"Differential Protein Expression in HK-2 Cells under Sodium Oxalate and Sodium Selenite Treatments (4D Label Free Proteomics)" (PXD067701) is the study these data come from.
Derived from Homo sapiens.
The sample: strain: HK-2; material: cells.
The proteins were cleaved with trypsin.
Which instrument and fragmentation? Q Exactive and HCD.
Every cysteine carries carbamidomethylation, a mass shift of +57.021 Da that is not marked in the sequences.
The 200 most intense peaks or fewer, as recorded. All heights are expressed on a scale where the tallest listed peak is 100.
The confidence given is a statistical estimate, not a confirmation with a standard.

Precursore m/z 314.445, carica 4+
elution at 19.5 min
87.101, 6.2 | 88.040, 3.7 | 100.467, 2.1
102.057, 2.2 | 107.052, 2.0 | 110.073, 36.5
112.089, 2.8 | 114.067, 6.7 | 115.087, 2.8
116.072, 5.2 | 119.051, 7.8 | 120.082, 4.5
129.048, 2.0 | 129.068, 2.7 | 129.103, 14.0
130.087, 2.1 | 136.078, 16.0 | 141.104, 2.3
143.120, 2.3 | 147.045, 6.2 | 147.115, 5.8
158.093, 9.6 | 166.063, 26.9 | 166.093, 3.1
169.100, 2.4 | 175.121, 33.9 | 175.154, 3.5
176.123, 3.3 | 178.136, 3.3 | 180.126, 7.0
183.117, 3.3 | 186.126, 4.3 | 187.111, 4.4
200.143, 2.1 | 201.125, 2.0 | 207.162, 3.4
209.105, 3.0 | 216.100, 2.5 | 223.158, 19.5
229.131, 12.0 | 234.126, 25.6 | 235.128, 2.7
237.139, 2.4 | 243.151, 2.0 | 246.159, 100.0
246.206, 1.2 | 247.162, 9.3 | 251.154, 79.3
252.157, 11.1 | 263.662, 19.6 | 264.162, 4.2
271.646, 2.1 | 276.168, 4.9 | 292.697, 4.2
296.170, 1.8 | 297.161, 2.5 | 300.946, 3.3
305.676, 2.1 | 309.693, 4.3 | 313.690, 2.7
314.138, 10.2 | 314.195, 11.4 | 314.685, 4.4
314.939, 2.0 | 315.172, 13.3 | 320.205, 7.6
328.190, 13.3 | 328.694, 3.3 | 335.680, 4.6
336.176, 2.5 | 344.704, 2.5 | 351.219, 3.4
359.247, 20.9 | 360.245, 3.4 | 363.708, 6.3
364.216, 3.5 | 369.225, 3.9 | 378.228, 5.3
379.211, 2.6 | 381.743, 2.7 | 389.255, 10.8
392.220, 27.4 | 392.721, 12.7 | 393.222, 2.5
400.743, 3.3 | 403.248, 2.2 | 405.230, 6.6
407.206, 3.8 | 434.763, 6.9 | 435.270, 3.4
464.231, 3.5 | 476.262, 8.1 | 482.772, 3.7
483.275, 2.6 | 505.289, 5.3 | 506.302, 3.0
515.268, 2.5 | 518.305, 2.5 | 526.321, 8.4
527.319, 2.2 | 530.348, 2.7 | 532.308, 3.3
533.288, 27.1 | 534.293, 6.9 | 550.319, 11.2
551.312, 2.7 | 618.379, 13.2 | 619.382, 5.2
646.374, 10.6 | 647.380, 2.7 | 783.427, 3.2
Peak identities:
175.12: y1
246.16: y2
359.25: y3
180.13: y3++
369.23: y7++
251.15: b2
518.31: b5
328.19: b6++
363.71: b7++
783.43: b8
392.22: b8++
158.09: y1-NH3
229.13: y2-NH3
223.16: a2
320.21: a3
129.07: int. AG
141.10: int. PA-CO
169.10: int. PA
209.11: int. HA
237.14: int. VH
379.21: int. AVHA
405.23: int. HPAV
533.29: int. PAVHAG
110.07: immonium H
112.09: immonium R-NH3
176.12: y1 13C
247.16: y2 13C
252.16: b2 13C
328.69: b6++ 13C
392.72: b8++ 13C
393.22: b8++ 13C2
534.29: int. PAVHAG 13C
Candidate: LHPAVHAGILAR
Estimated confidence: almost certain
Calculated mass: 1253.7357 Da
Intensity explained: 53%
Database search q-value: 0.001
Organism: Homo sapiens
Neutral mass: 1253.751 Da
Specificity: one end was not made by the enzyme
Residues whose order the peaks leave open: L1-H2, P3-V5